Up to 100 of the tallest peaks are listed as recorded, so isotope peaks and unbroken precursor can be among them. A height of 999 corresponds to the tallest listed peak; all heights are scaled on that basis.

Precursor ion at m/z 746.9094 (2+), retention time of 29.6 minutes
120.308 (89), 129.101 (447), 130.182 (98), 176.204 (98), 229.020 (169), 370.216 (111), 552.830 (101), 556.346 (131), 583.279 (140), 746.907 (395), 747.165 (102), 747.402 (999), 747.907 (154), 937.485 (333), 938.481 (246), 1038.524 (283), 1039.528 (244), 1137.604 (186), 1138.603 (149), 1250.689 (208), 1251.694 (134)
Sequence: KNIVTPRTPPPSQ(+0.98)G, probability 85%
PTMs: deamidation on Q13 | Molecular formula: C65H109N19O21 | Precursor mass error: -0.2 ppm | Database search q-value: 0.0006 | Protein: Myelin basic protein (MBP, P02686) | Position in protein: 225-238 | Observed mass: 1491.804 Da | Order not fixed by the main ion series: K1-N2, P6-T8, P9-G14
Labelled peaks: {"556.35": "b5", "583.28": "y6", "937.49": "y9", "938.48": "y9 13C", "1038.52": "y10", "1039.53": "y10 13C", "1137.60": "y11", "1138.60": "y11 13C", "1250.69": "y12", "1251.69": "y12 13C"}

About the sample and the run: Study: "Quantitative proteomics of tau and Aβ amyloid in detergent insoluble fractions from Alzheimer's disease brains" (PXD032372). Organism of origin: Homo sapiens. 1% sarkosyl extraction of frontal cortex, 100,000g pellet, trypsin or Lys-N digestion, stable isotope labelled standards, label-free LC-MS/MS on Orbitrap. The protease used was Lys-N. Recorded with HCD fragmentation (instrument: Orbitrap Eclipse).